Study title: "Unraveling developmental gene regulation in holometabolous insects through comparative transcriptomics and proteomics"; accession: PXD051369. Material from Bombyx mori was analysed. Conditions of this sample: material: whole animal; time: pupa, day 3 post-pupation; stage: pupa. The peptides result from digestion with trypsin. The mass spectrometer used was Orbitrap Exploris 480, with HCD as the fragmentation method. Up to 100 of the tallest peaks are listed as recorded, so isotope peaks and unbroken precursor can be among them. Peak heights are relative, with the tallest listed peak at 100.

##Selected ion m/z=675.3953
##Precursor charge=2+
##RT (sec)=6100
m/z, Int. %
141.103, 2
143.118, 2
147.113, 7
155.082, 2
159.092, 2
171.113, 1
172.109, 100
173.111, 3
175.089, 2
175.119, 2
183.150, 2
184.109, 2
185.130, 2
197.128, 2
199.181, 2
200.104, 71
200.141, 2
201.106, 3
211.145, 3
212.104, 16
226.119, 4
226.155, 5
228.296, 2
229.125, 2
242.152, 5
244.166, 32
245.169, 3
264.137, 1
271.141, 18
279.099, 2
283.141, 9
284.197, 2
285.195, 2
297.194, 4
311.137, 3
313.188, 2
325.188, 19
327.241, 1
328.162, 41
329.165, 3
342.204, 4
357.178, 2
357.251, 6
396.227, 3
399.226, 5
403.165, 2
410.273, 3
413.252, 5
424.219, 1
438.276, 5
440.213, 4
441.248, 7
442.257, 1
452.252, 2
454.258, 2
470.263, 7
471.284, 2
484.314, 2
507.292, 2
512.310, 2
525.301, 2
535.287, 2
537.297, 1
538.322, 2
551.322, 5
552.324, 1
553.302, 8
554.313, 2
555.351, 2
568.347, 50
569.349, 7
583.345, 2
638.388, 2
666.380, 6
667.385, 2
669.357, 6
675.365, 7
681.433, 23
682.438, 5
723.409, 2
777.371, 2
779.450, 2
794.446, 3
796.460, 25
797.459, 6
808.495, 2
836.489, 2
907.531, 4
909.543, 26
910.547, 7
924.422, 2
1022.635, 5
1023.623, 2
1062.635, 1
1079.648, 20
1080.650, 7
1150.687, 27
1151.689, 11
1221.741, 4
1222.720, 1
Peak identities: 143.118 = GL-CO internal; 147.113 = y1+; 171.113 = GL internal; 172.109 = a2+; 173.111 = a2+ isotope; 183.150 = LP-CO internal; 184.109 = PN-CO internal; 200.104 = b2+; 201.106 = b2+ isotope; 211.145 = LP internal; 212.104 = PN internal; 226.155 = y2-H2O+; 242.152 = AGL internal; 244.166 = y2+; 245.169 = y2+ isotope; 271.141 = b3+; 284.197 = GLL internal; 313.188 = AAGL internal; 325.188 = LPN internal; 328.162 = b4+; 329.165 = b4+ isotope; 342.204 = LLD internal; 357.251 = y3+; 399.226 = GLLD internal; 413.252 = a5+; 438.276 = LPNL internal; 440.213 = DLPN internal; 441.248 = b5+; 551.322 = y5-NH3+; 552.324 = y5-NH3+ isotope; 568.347 = y5+; 569.349 = y5+ isotope; 669.357 = b7+; 681.433 = y6+; 682.438 = y6+ isotope; 796.460 = y7+; 797.459 = y7+ isotope; 909.543 = y8+; 910.547 = y8+ isotope; 1022.635 = y9+; 1079.648 = y10+; 1080.650 = y10+ isotope; 1150.687 = y11+; 1151.689 = y11+ isotope
Shortlist:
#1 (cam)-AAAGLLDLPNLPK (0.75)
Observed mass: 1348.776 Da